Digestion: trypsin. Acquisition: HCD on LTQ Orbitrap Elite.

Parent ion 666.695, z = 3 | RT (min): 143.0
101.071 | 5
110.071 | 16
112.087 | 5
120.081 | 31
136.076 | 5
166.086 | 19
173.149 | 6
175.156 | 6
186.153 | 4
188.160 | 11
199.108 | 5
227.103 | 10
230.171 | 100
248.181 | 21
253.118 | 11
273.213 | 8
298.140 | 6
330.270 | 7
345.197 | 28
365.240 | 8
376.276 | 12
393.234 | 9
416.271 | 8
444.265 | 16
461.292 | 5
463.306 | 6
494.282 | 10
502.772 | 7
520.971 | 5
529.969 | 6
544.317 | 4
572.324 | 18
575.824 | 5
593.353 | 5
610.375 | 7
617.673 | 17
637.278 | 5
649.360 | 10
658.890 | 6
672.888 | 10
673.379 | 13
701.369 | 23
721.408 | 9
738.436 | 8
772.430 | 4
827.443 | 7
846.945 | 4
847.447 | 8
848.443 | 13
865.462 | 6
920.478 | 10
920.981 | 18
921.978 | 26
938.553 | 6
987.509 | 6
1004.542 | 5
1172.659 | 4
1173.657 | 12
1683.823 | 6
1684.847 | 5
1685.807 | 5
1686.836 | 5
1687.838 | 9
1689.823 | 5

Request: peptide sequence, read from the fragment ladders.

The precursor at m/z 666.695 with charge 3+ has a neutral mass of 1997.063 Da.

y series, C-terminal residue first, counted from water plus a proton (19.018):
y1 166.086: +147.068 = F
y2 253.118: +87.032 = S
y 637.278: +384.160 = a gap, left open
Final y -> MH+: 1360.79 = a gap, left open

b ions, from the N-terminus, starting at a proton (1.007):
b1 345.197: +344.190 = D with the terminal +229.16
b2 444.265: +99.068 = V
b3 572.324: +128.059 = Q
b4 701.369: +129.045 = E
b5 848.443: +147.074 = F
b6 1004.542: +156.099 = R

Across the two ladders, b 1004.542 to the complement of y 637.278: 357.26 = K(+229.16)

Result: [TMT6plex]-DVQEFRK[TMT6plex]<gap 384.160>SF, incomplete where a mass is shown.

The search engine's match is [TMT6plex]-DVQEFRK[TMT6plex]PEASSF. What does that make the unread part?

- PEAS: calculated 384.164, observed 384.160
Peptide mass: 1997.062 Da (calculated).

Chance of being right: 99%
Peak assignments:
tag ion	230.171
Imm-F	120.081
b1	345.197
b4	701.369
y1	166.086
b3	572.324
b2	444.265
b5	848.443
y2	253.118
b7-NH3 2+	672.888
y9 2+	649.360
b8-NH3 2+	721.408
a2	416.271
b6 2+	502.772
y12 2+	827.443
PEA internal	298.140
b6-NH3	987.509
b6	1004.542
Imm-Q	101.071
y8 2+	575.824
Imm-R-NH3	112.087
y6	637.278